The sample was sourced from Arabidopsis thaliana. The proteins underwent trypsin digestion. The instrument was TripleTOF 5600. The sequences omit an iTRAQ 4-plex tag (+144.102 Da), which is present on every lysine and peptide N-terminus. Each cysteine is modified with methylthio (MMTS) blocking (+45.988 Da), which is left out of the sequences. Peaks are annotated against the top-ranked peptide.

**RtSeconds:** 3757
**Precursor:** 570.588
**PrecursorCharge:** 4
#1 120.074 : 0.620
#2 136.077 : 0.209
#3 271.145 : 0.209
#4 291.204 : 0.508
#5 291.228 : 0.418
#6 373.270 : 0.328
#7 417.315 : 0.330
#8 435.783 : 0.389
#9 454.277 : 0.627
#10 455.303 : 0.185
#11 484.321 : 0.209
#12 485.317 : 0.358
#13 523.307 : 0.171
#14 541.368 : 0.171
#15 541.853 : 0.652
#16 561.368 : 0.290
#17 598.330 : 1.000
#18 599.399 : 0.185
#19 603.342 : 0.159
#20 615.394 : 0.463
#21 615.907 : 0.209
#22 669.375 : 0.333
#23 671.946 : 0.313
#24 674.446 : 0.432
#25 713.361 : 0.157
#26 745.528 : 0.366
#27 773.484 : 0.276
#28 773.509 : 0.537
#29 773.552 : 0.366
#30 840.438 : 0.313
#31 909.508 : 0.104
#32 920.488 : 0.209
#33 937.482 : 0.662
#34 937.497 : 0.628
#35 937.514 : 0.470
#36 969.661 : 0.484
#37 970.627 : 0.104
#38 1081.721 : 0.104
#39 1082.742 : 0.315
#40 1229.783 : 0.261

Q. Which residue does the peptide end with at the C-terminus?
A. Lysine (K)

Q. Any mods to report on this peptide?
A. The answer is no.

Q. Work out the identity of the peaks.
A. {"y4": 598.330, "y8": 937.482, "b8^2": 541.853, "y2": 454.277, "b5": 773.509, "b9^2": 615.394, "b4": 674.446, "b6^2": 435.783, "b7^2": 485.317, "y5": 669.375, "b1": 417.315, "b10^2": 671.946, "y7": 840.438, "b9": 1229.783, "Imm-Y": 136.077, "y3-18": 523.307}

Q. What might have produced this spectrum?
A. KLSGVPVLFIPGNAGSYK
Probability correct: 99%

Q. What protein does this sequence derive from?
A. GPI inositol-deacylase (AN1_LOCUS14229, A0A654FBE3), residues 121 to 138 (not unique: other genes encoding it, 3).

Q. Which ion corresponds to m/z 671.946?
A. m/z 671.946: b10^2, the first 10 residues (KLSGVPVLFI), charge 2+.

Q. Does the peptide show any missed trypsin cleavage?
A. Yes: after K1 (1 in all).

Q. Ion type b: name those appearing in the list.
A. b1, b4, b5, b6, b7, b8, b9 and b10.